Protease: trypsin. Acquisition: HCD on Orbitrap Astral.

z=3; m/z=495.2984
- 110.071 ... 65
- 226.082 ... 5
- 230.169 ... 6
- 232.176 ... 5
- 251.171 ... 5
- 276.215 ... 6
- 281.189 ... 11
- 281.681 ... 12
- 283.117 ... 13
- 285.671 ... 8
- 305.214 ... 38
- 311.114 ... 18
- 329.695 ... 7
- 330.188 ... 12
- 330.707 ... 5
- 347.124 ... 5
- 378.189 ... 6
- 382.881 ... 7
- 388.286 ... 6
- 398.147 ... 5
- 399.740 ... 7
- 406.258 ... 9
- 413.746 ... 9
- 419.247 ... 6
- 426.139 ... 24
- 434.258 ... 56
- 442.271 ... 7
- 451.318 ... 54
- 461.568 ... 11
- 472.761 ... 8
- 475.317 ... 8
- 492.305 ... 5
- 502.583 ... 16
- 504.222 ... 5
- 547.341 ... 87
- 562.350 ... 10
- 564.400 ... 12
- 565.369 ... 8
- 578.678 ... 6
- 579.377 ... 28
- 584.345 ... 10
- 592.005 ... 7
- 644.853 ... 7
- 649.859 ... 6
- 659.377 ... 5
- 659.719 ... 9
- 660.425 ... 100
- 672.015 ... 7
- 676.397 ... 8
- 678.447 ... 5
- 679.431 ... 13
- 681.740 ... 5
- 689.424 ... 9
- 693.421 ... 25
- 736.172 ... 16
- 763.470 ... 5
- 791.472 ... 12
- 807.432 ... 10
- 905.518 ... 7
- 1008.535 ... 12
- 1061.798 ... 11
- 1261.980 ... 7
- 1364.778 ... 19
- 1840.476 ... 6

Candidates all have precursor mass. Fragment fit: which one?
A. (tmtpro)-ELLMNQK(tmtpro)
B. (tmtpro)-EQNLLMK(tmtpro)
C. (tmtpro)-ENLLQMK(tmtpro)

Choice A, (tmtpro)-ELLMNQK(tmtpro). Counting the matched b and y ions gives 8 for A, 2 for B and 2 for C.

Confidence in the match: 0.99
Annotation:
451.318  y1+
579.377  y2+
693.421  y3+
434.258  b1+
547.341  b2+
660.425  b3+
791.472  b4+
905.518  b5+
562.350  y2-NH3+
281.681  y2-NH3++
676.397  y3-NH3+
807.432  y4-NH3+
406.258  a1+
763.470  a4+
305.214  intact tag